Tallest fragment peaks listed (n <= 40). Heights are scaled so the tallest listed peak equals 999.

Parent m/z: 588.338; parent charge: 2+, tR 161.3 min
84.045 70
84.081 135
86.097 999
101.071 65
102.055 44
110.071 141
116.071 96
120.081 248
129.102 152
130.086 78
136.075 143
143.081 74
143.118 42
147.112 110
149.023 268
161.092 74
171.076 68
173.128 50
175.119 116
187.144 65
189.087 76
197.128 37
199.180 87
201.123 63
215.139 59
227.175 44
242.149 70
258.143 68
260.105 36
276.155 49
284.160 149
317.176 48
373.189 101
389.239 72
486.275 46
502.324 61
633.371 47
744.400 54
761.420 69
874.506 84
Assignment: STLLQMLLEK
Confidence: almost certain, 99%
Formula: C52H94N12O16S | Monoisotopic mass: 1174.6631 Da | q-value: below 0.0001 | From protein: guanylate kinase (A0A5K4F2K4) | Protein's organism: Schistosoma mansoni | Neutral mass: 1174.661 Da | Stretches of unproven order: S1-T2
Matched peaks:
- imm. E-H2O, 84.045
- imm. K-NH3, 84.081
- imm. L/I, 86.097
- imm. Q, 101.071
- imm. E, 102.055
- y(1)-H2O, 129.102
- y(1)-NH3, 130.086
- y(1), 147.112
- a(2), 161.092
- b(2)-H2O, 171.076
- internal TL-CO, 187.144
- b(2), 189.087
- internal TL-H2O, 197.128
- internal LL-CO, 199.180
- internal TL, 215.139
- internal LL, 227.175
- internal LQ, 242.149
- y(2)-H2O, 258.143
- internal QM, 260.105
- y(2), 276.155
- b(3)-H2O, 284.160
- internal LQM, 373.189
- y(3), 389.239
- internal LLQM, 486.275
- y(4), 502.324
- y(5), 633.371
- y(6)-NH3, 744.400
- y(6), 761.420
- y(7), 874.506

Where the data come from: Source species: Schistosoma mansoni. Sample conditions: material: male head; time: adult, 45 days after mouse infection; sex: male. The protease used was trypsin.